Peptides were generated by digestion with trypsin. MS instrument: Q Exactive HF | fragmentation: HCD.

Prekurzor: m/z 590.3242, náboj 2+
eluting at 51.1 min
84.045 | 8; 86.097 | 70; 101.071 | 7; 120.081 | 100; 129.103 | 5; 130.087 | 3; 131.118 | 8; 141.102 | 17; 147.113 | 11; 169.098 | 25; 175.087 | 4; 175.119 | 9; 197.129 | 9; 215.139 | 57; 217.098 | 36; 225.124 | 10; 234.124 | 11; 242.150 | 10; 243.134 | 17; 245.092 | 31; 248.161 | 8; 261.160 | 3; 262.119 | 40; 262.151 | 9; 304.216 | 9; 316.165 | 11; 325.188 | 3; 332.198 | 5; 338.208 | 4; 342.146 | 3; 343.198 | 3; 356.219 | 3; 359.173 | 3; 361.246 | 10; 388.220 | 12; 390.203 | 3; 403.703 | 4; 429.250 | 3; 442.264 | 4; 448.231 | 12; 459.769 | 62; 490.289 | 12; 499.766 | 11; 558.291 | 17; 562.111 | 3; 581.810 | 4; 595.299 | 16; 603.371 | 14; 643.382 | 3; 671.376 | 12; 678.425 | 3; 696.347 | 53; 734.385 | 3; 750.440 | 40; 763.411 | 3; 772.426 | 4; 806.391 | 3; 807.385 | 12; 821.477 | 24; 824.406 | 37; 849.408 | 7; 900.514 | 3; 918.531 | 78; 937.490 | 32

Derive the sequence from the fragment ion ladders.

The precursor is at m/z 590.3242, its charge is 2+, and its neutral mass is 1178.634 Da.

Take water plus a proton (19.018) as the start and read the y series from the C-terminus:
y1 147.113: +128.095 = K
y2 248.161: +101.048 = T
y3 361.246: +113.085 = L/I
y4 490.289: +129.043 = E
y5 603.371: +113.082 = L/I
y6 750.440: +147.069 = F
y7 821.477: +71.037 = A
y8 918.531: +97.054 = P
The gap from the last y ion to the whole peptide (MH+) is 261.11, which corresponds to a gap (could be F + N, in either order)

b ions read from the N-terminal end; the starting point is a proton (1.007):
b2 262.119: +261.112 = a gap (could be F + N, in either order)
b3 359.173: +97.054 = P

Reading, N- to C-terminus: <gap 261.112>PAFLELTK (unresolved stretches are given as masses). Read L as L or I.

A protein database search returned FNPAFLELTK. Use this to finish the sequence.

Gap 261.112 -> FN (261.111)
Its calculated mass is 1178.634 Da, and the precursor gives 1178.634.

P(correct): 0.99
Fragment assignments: 84.045 imm E-H2O; 86.097 imm L/I; 120.081 imm F; 129.103 y1-H2O; 130.087 y1-NH3; 141.102 internal PA-CO; 147.113 y1; 169.098 internal PA; 225.124 internal LE-H2O; 234.124 a2; 243.134 internal LE; 245.092 b2-NH3; 248.161 y2; 261.160 internal FL; 262.119 b2; 316.165 internal PAF; 332.198 internal AFL; 338.208 internal LEL-H2O; 342.146 b3-NH3; 356.219 internal LEL; 359.173 b3; 361.246 y3; 390.203 internal FLE; 429.250 internal PAFL; 459.769 y8^2+; 490.289 y4; 558.291 internal PAFLE; 581.810 precursor-NH3^2+; 603.371 y5; 671.376 internal PAFLEL; 750.440 y6; 821.477 y7; 900.514 y8-H2O; 918.531 y8
Another precursor seems to contribute: ITQVIGPVIDAQFPSGK, charge 3, m/z 590.67; its peaks: 215.139 b2; 343.198 b3; 388.220 y4; 442.264 b4; 734.385 y7; 849.408 y8